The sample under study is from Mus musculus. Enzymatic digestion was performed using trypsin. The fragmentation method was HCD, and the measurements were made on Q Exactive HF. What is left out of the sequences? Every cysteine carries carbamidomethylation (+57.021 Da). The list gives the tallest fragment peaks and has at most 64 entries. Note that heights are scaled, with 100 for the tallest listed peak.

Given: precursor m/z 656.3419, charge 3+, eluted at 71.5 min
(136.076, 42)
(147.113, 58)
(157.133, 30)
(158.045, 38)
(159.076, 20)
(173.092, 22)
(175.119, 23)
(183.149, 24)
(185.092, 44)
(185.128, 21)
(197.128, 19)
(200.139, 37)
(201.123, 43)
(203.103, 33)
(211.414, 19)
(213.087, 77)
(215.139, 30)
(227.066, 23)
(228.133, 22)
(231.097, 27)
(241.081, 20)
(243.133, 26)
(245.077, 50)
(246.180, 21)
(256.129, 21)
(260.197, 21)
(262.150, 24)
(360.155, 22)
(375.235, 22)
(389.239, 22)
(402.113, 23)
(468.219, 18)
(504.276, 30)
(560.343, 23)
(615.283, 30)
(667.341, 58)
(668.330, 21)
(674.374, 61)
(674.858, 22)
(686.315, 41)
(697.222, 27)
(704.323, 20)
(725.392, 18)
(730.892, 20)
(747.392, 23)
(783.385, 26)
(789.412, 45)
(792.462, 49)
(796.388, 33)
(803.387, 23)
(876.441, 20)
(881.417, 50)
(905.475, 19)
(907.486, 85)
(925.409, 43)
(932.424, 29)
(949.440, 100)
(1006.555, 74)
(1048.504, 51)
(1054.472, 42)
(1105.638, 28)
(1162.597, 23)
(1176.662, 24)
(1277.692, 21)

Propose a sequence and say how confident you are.
SAPDFTATAVVDGAFKEIK
Confidence in the match: confident, 99%

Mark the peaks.
y1 at 147.113 | y2 at 260.197 | y3 at 389.239 | y7 at 792.462 | y8 at 907.486 | y9 at 1006.555 | y11 at 1176.662 | b2 at 159.076 | b3 at 256.129 | a3 at 228.133 | internal PDF at 360.155

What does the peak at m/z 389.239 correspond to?
Identity of m/z 389.239: y3 - the last 3 residues (EIK), charge 1+.

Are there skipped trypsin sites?
1 found, after K16.

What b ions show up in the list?
b2 and b3.

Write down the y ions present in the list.
y1, y2, y3, y7, y8, y9 and y11.